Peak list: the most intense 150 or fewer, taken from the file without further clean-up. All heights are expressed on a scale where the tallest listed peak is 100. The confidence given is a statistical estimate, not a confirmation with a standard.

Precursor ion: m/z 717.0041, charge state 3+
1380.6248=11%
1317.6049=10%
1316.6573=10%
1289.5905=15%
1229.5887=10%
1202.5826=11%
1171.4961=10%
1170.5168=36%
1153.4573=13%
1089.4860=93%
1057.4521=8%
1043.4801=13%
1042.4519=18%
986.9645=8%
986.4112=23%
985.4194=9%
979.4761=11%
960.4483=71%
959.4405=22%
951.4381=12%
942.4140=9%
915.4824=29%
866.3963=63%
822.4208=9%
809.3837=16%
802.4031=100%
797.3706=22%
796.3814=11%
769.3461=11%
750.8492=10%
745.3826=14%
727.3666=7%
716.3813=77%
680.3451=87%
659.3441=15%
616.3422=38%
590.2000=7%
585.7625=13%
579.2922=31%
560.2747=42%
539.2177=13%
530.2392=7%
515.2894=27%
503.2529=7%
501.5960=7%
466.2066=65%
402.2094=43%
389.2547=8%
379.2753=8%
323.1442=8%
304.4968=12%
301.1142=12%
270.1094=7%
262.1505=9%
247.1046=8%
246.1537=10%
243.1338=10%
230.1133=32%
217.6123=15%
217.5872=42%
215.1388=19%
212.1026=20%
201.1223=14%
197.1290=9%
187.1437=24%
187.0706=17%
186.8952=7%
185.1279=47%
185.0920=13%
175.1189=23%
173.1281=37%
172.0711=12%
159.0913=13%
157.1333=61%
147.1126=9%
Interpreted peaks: y8-CH4SO (802.4031), y6 (680.3451), y4 (466.2066), y8 (866.3963), a2 (157.1333), b2 (185.1279), y4-CH4SO (402.2094), y6-CH4SO (616.3422), b11 (1170.5168), y5 (579.2922), y9-CH4SO (915.4824), y5-CH4SO (515.2894), y1 (175.1189), b10 (1042.4519), y7 (809.3837), y7-CH4SO (745.3826), b11 2+ (585.7625), NGE internal (301.1142), y9 (979.4761), y13 (1380.6248), y14-NH3 2+ (750.8492), y2 (262.1505)
Top candidate: LANGEFHSGEQLGETLGM[+15.9949]SR, 99%
Intensity explained: 45%
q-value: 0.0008
Protein match: Bifunctional ligase/repressor BirA (birA, P06709)
Protein positions: 14-33
Species: Escherichia coli
Peptide ends: one end was not made by the enzyme
Order not fixed by the main ion series: L1-A2, N3-H7, S8-E10, G17-M18

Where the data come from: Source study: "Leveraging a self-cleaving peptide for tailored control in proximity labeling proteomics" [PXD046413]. Source organism: Homo sapiens. The sample: material: cells; extract: streptavidin pull-down of biotinylated proteins. Digestion enzyme: trypsin. Instrument of acquisition: Q Exactive HF. These are deconvoluted peaks, so an ion of higher charge, the precursor included, can appear at its 1+ m/z.